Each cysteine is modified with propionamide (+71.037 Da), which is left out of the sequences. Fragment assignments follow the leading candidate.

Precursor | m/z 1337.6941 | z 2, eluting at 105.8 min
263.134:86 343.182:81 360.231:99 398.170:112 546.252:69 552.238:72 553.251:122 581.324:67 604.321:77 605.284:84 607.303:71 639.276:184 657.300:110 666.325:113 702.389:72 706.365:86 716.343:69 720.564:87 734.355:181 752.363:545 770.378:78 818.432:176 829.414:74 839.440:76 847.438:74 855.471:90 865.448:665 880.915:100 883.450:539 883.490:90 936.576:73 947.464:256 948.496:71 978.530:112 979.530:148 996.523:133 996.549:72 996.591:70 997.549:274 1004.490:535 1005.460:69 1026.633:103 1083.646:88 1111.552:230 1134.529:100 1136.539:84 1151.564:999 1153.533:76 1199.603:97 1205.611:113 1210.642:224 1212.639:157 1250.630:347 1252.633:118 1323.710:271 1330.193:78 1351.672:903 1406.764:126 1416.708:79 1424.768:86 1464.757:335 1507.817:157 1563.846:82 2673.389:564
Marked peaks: y10 at 1151.564, y12 at 1351.672, b8-H2O at 865.448, b7-H2O at 752.363, b8 at 883.450, y9 at 1004.490, y11 at 1250.630, y13 at 1464.757, b12 at 1323.710, y8 at 947.464, b10 at 1111.552, b11 at 1210.642, b6-H2O at 639.276, y7 at 818.432, b13-H2O at 1406.764, b3 at 398.170, b9-H2O at 978.530, b6 at 657.300, y10-NH3 at 1134.529, y3 at 360.231, b13 at 1424.768, y14 at 1563.846, b7 at 770.378, b5-H2O at 552.238, b9 at 996.549
Assignment: SFYTASLLIDVITVFGELTDENVK
How sure: 99%
Molecular formula: C123H192N26O40; Calculated monoisotopic mass: 2673.3789 Da; Precursor mass error: -2.0 ppm; Cleavages seen: 14 of 23; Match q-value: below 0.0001; Source protein: Vacuolar protein sorting-associated protein VTA1 homolog (VTA1, Q9NP79); Location: 117-140; Taxon: Homo sapiens; Observed mass: 2673.374 Da; Order not shown by the fragments: S1-Y3, T4-S6, L18-E21, N22-K24

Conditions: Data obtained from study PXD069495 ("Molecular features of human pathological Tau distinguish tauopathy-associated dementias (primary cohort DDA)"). Species sampled: Homo sapiens. The sample: material: cerebral cortex; clinical group: Alzheimer disease; extract: sarkosyl-insoluble fraction. For digestion, trypsin was used. The experiment used timsTOF Pro as its mass spectrometer.